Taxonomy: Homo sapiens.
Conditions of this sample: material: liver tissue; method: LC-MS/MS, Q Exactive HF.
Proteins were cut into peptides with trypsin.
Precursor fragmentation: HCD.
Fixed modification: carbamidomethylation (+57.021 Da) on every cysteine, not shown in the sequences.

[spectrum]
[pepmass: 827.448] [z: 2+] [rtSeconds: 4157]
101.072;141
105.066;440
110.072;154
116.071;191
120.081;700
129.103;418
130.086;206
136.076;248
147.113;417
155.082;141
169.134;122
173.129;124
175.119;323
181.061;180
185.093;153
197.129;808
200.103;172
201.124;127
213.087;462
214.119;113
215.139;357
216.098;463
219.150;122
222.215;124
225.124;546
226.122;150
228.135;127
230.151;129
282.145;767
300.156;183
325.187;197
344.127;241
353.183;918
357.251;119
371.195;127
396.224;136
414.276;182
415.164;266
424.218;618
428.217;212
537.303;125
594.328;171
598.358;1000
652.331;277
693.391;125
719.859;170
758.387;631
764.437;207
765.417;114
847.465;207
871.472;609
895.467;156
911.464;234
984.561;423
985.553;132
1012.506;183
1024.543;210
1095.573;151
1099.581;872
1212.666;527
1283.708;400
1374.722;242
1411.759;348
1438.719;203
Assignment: [+42.0106]-TVGAALDILCPSGPIK (high)
Modifications: acetylation on the N-terminus
Molecular formula: C73H124N18O23S
Intensity explained: 57%
Backbone bonds with an ion: 12 of 15
Protein: Beta-galactosidase (GLB1, P16278)
Measured neutral mass: 1652.881 Da
Order not shown by the fragments: T1-V2, P11-S12, P14-I15
Assigned peaks:
a1: 116.071
y1-H2O: 129.103
y1-NH3: 130.086
y1: 147.113
int GP: 155.082
int PS: 185.093
int GAA: 200.103
a2: 215.139
b2-H2O: 225.124
int VGA: 228.135
b3-H2O: 282.145
b3: 300.156
b4-H2O: 353.183
y3: 357.251
b4: 371.195
y4: 414.276
b5-H2O: 424.218
b6-H2O: 537.303
y6: 598.358
b7-H2O: 652.331
y7: 758.387
b8-H2O: 765.417
y8: 871.472
y9: 984.561
y10: 1099.581
y11: 1212.666
y12: 1283.708
y14: 1411.759